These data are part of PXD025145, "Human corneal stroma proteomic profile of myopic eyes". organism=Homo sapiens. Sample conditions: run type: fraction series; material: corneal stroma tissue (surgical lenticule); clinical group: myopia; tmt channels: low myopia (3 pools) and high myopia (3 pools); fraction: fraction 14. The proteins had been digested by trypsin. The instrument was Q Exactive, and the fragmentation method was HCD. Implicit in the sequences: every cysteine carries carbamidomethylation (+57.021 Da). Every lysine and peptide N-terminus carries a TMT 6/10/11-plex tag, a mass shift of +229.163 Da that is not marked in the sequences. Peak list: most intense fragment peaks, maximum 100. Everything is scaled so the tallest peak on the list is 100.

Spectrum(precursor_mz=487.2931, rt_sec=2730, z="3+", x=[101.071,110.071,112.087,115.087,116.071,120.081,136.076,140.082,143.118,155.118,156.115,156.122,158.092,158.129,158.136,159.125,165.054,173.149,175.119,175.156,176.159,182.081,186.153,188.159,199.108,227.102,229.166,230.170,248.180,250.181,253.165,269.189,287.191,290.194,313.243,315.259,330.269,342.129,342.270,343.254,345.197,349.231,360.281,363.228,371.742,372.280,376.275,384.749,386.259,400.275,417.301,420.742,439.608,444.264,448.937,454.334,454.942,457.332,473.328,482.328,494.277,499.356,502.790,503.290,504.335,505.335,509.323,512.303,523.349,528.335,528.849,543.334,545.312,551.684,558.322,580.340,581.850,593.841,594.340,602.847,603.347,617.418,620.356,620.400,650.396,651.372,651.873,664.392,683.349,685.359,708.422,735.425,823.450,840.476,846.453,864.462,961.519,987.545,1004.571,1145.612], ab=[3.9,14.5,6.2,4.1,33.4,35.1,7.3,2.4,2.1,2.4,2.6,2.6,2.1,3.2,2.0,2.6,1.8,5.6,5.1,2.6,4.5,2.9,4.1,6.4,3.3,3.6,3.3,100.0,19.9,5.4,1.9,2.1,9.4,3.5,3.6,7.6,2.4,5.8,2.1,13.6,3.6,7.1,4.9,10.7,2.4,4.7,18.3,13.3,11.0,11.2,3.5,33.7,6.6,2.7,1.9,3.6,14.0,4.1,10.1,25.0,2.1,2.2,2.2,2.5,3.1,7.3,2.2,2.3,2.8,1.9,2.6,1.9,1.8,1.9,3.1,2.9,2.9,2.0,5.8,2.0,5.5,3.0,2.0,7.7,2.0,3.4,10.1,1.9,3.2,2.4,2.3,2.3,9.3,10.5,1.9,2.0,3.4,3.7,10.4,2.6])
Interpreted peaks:
y1 116.071
y2 473.328
y3 620.400
y4 735.425
y5 864.462
y6 961.519
b1 343.254
b2 499.356
b2^2 250.181
b4^2 363.228
b5 840.476
b5^2 420.742
b6 987.545
b6^2 494.277
y5-H2O 846.453
b2-NH3 482.328
b3-NH3^2 290.194
b4-NH3 708.422
b5-NH3 823.450
b7-NH3^2 664.392
a1 315.259
internal PED 342.129
internal DFK 620.356
immonium R-NH3 112.087
immonium F 120.081
intact tag 230.170
Candidates:
1. IRPEDFKP - 0.99
Modifications: only the fixed ones | Chemical formula: C62[13C]8H112N14[15N]2O17 | Explained intensity: 50% | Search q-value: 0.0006 | Protein: Angiopoietin-related protein 7 (ANGPTL7, O43827) | Protein positions: 339-346 | Residues the ladder does not order: none